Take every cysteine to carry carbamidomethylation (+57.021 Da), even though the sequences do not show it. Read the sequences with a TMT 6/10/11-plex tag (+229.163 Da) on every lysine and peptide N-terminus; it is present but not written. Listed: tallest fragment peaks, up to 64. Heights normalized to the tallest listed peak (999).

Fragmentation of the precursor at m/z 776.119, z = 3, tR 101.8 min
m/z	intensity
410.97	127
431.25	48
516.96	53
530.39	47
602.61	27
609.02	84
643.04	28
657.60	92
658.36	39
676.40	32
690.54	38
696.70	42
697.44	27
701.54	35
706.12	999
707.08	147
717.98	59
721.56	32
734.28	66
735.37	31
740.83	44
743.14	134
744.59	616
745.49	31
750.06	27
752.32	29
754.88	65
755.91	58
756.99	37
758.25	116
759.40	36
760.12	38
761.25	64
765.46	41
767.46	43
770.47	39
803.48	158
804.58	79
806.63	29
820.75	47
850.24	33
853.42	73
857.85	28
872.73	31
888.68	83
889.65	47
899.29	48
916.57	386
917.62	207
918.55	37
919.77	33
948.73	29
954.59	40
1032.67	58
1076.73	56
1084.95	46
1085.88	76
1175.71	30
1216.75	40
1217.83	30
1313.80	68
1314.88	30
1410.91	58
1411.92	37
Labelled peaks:
410.97	y3++
431.25	b2+
609.02	y7++
657.60	y8++
706.12	y9++
803.48	b5+
804.58	b5+ 13C
820.75	y3+
916.57	b6+
948.73	y13++
1032.67	y5+
1216.75	y7+
1217.83	y7+ 13C
1313.80	y8+
1314.88	y8+ 13C
1410.91	y9+
1411.92	y9+ 13C
ID: NSPFQIPPPSPDSKK 99%
Modifications: only the fixed ones | Chemical formula: C98[13C]12H175N22[15N]3O29 | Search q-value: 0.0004 | Species: Homo sapiens | Residues the ladder does not order: N1-S2, P3-Q5, P9-S10, P11-D12, S13-K15

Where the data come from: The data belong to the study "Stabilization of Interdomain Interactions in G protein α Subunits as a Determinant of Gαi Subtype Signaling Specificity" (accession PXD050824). The material is from Homo sapiens. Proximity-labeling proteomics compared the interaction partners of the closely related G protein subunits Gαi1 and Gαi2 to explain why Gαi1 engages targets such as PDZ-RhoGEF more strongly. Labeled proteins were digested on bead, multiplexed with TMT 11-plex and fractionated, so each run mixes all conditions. Cleavage enzyme: trypsin. Spectra were acquired by CID fragmentation; the instrument was Orbitrap Fusion. Low-resolution MS/MS; allow 0.5 m/z on fragment masses.